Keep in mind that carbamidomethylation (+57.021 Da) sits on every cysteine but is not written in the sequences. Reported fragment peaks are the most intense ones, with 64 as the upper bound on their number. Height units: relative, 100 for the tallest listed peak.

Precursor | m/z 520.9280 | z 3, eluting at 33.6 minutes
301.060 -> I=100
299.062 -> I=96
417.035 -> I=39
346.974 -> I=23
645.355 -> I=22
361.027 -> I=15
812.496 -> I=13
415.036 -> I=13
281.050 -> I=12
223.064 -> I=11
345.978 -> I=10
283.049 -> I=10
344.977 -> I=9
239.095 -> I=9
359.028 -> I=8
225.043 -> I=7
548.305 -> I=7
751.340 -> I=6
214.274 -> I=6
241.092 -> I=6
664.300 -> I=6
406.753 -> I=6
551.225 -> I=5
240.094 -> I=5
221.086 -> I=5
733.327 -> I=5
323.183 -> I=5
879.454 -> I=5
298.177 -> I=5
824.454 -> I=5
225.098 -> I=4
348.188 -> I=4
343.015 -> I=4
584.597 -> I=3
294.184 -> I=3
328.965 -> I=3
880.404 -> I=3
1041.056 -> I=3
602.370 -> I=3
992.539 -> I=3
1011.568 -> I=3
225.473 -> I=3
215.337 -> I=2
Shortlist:
1) ESGASHLSFPK[+72.0211]NSK	0.40
2) something unlisted	0.60
Observed mass: 1559.762 Da
Labelled peaks: y5(2+) 323.183, y3 348.188, y4 548.305, b6-H2O 551.225, y5 645.355, b7-H2O 664.300, b8-H2O 751.340, y7 879.454, y8 992.539

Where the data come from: The sample material stems from Homo sapiens. The study asks whether the sirtuins SIRT1 and SIRT3 remove lysine lactylation (Kla) and which proteins they target. Proteins from wild-type, SIRT1 knockout and SIRT3 knockout HepG2 cells were digested, and lactylated or acetylated peptides were enriched with pan-specific antibodies and quantified. Recorded for this sample: strain: HepG2; material: cells; health: hepatoblastoma; genotype: wild type; extract: lysine lactylation peptide enrichment (pan anti-Kla). The proteins underwent trypsin digestion. The instrument was Q Exactive HF, and the fragmentation method was HCD.